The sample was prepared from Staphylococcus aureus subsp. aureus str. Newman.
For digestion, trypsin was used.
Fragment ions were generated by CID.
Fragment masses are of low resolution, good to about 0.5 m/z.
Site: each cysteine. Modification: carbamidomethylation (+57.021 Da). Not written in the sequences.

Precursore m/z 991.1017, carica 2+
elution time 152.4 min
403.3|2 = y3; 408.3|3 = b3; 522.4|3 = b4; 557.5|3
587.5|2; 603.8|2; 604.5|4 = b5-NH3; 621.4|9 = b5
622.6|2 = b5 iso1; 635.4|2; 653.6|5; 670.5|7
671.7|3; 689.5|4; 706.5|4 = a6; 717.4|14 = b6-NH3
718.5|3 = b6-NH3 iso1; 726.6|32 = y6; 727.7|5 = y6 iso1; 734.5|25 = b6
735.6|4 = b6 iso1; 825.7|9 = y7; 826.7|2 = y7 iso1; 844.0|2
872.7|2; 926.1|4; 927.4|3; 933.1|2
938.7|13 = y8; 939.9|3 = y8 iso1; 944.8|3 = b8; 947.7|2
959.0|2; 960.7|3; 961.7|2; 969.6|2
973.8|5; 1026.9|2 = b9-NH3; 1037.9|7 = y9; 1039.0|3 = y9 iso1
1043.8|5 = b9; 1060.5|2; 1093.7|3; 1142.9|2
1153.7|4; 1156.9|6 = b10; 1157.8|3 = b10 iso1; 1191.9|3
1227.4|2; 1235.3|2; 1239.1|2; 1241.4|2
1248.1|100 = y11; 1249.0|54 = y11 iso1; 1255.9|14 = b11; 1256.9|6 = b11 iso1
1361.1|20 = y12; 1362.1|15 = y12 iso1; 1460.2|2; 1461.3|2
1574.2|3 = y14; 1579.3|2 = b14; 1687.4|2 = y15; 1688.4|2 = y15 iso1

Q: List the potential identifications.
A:
1. FM[Oxidation]INVLPIVLVPLIVER, 99%

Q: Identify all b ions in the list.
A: b3, b4, b5, b6, b8, b9, b10, b11 and b14.

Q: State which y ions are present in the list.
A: y3, y6, y7, y8, y9, y11, y12, y14 and y15.

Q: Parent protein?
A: Uncharacterized protein (NWMN_0651, A0A0H3K7G8), residues 9 to 25.

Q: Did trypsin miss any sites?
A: Zero missed sites.